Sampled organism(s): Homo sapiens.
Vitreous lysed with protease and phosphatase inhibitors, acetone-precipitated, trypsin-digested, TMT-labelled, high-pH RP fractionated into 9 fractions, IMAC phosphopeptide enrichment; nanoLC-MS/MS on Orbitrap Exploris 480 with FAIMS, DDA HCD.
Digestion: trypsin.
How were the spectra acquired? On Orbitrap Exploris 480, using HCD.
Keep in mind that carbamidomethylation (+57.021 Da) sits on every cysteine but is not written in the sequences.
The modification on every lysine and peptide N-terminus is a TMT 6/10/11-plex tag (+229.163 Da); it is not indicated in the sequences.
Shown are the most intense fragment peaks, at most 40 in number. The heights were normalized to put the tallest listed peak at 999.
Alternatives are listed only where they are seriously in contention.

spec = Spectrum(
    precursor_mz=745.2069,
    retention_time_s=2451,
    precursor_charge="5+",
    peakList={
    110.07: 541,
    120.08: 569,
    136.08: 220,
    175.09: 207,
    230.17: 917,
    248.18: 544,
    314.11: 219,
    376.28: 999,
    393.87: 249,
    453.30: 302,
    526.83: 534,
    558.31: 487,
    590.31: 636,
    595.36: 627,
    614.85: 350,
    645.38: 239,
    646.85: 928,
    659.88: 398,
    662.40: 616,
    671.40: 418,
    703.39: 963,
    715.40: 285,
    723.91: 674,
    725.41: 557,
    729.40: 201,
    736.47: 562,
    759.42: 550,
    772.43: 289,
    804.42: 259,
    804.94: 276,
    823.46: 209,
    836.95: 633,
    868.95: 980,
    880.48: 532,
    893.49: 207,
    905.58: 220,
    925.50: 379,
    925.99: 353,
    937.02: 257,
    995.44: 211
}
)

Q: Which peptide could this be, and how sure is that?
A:
1) SM(+15.99)GGKEDLIW(+15.99)ELLNQAQEHFGKDK	0.90

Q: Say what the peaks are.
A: 376.28 -> y1, 905.58 -> y4, 453.30 -> y4²⁺, 526.83 -> y5²⁺, 595.36 -> y6²⁺, 659.88 -> y7²⁺, 723.91 -> y8²⁺, 759.42 -> y9²⁺, 823.46 -> y10²⁺, 880.48 -> y11²⁺, 937.02 -> y12²⁺, 590.31 -> b7²⁺, 646.85 -> b8²⁺, 703.39 -> b9²⁺, 804.42 -> b10²⁺, 868.95 -> b11²⁺, 925.50 -> b12²⁺, 715.40 -> y8-NH3²⁺, 110.07 -> imm. H, 120.08 -> imm. F, 230.17 -> cleaved tag

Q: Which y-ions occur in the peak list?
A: y1, y4, y5, y6, y7, y8, y9, y10, y11 and y12.

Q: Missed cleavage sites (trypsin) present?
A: Missed cleavages: 2; C-terminal to K5 and K22.